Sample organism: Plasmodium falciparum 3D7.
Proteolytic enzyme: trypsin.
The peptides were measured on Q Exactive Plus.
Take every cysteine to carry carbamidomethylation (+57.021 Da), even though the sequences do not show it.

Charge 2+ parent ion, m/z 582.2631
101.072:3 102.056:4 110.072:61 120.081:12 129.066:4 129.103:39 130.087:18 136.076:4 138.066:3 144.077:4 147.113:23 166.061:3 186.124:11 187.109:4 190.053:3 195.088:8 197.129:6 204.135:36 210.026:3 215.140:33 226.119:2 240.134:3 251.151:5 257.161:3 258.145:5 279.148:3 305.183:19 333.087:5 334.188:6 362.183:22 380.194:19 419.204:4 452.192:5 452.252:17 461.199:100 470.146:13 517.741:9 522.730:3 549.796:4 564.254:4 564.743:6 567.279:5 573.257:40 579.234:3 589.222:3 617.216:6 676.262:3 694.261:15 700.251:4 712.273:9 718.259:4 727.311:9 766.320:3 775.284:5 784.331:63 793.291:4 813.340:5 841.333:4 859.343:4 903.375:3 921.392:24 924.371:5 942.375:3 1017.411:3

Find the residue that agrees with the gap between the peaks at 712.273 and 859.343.
Peak-to-peak difference 147.070; matches phenylalanine (F), residue mass 147.068.

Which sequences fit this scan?
- EIHGCDFTGK 99%

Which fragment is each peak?
147.11 -> y1, 204.14 -> y2, 305.18 -> y3, 452.25 -> y4, 567.28 -> y5, 727.31 -> y6, 784.33 -> y7, 921.39 -> y8, 461.20 -> y8^2, 517.74 -> y9^2, 380.19 -> b3, 712.27 -> b6, 859.34 -> b7, 1017.41 -> b9, 129.10 -> y1-H2O, 130.09 -> y1-NH3, 186.12 -> y2-H2O, 187.11 -> y2-NH3, 766.32 -> y7-H2O, 903.38 -> y8-H2O, 452.19 -> y8-H2O^2, 362.18 -> b3-H2O, 419.20 -> b4-H2O, 579.23 -> b5-H2O, 694.26 -> b6-H2O, 841.33 -> b7-H2O, 942.38 -> b8-H2O, 102.06 -> a1, 215.14 -> a2, 573.26 -> parent-H2O^2, 195.09 -> internal HG, 251.15 -> internal IH, 333.09 -> internal GCD, 470.15 -> internal HGCD, 110.07 -> imm H, 120.08 -> imm F

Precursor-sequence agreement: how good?
The computed m/z is 582.2611; the error is therefore +3.4 ppm.

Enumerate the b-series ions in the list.
b3, b6, b7 and b9.

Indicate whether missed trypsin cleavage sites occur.
No, none.

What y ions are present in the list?
y1, y2, y3, y4, y5, y6, y7, y8 and y9.